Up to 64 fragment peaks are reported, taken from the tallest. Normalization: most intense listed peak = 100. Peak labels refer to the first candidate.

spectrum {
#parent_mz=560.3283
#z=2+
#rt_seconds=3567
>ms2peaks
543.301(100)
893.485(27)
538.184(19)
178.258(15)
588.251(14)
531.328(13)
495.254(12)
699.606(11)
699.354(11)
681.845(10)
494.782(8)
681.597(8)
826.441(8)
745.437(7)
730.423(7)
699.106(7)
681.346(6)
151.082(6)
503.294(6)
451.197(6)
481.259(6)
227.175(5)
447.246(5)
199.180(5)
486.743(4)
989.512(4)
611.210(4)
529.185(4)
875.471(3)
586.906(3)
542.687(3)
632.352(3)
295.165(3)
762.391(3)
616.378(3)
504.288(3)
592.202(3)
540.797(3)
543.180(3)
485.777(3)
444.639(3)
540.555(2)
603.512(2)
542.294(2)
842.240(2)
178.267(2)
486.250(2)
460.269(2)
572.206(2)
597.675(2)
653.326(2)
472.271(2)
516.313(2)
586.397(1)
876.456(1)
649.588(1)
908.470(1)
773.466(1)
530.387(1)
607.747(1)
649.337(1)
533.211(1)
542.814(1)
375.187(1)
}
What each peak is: 503.294: y4 | 616.378: y5 +L | 730.423: y6 +N | 893.485: y7 +Y | 447.246: y7++ | 227.175: b2 +II | 504.288: b4 +YN | 773.466: b6 +LR | 494.782: b8++ +NT | 875.471: y7-H2O | 876.456: y7-NH3 | 485.777: b8-H2O++ | 199.180: a2
Top candidate: IIYNLRNTL [0.99]
PTMs: none
Elemental formula: C51H86N14O14
Monoisotopic mass: 1118.6448 Da
Precursor mass error: -2.5 ppm
Explained intensity: 19%
Cleavages seen: 6 of 8
Source protein: Apolipoprotein L6 (APOL6, Q9BWW8)
Protein positions: 170-178
Neutral mass: 1118.642 Da
Stretches of unproven order: N7-T8

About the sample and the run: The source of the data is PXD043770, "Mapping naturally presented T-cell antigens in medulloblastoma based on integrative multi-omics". This sample is of Homo sapiens origin. The sample: material: brain tumor tissue; clinical group: medulloblastoma; extract: HLA class I immunoprecipitation (W6/32). Protease treatment was omitted before the peptides were measured. Instrument: Orbitrap Fusion Lumos, CID.